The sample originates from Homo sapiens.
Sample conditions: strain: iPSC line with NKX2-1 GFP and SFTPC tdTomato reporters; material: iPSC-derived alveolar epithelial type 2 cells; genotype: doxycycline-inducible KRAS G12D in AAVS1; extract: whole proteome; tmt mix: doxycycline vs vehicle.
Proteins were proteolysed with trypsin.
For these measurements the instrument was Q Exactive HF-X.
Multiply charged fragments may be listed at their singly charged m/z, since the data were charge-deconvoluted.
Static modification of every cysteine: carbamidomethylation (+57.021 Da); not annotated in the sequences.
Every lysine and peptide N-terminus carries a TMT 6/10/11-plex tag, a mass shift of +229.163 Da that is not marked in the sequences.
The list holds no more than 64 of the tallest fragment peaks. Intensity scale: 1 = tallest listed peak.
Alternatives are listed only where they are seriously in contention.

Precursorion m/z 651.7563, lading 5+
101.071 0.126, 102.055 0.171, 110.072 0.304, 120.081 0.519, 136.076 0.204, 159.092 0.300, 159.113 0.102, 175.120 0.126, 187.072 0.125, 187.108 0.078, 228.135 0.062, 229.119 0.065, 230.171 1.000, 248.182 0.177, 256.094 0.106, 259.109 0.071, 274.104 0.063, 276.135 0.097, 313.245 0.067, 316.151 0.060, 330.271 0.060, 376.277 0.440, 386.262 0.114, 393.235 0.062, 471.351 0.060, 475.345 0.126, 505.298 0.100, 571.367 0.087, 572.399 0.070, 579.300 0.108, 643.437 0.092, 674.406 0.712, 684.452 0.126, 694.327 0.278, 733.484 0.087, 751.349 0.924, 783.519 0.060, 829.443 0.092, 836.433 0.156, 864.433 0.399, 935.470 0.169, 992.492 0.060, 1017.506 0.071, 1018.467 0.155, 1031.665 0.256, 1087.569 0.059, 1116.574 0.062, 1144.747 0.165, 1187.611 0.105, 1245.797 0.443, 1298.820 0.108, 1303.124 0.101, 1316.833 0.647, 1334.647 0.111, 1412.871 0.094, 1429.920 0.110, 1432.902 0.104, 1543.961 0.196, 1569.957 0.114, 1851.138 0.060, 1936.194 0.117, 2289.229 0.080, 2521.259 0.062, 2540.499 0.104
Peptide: YGEDGLAGESVEFQNLATLKPSNK (0.99)
Modified residues: only the fixed ones; Formula: C136[13C]12H235N32[15N]3O46; Precursor mass error: +0.4 ppm; Explained intensity: 71%; Bonds covered: 15 of 23; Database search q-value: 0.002; Protein: DNA-directed RNA polymerase II subunit RPB1 (POLR2A, P24928); Protein positions: 891-914; Measured neutral mass: 3253.745 Da
Matched peaks:
101.07,imm Q
102.06,imm E
120.08,imm F
136.08,imm Y
159.11,internal SV-28
187.07,internal GE
187.11,internal SV
228.14,internal NL
229.12,internal VE
230.17,intact tag
256.09,internal GES-18
274.10,internal GES
276.14,internal FQ
316.15,internal ESV
376.28,y1
393.24,b1
471.35,internal LK
572.40,internal TLK
579.30,b3
643.44,internal ATLK
674.41,y4
694.33,b4
751.35,b5
836.43,a6
864.43,b6
935.47,b7
992.49,b8
1031.67,y5
1144.75,y6
1245.80,y7
1298.82,y8-18
1316.83,y8
1429.92,y9
1543.96,y10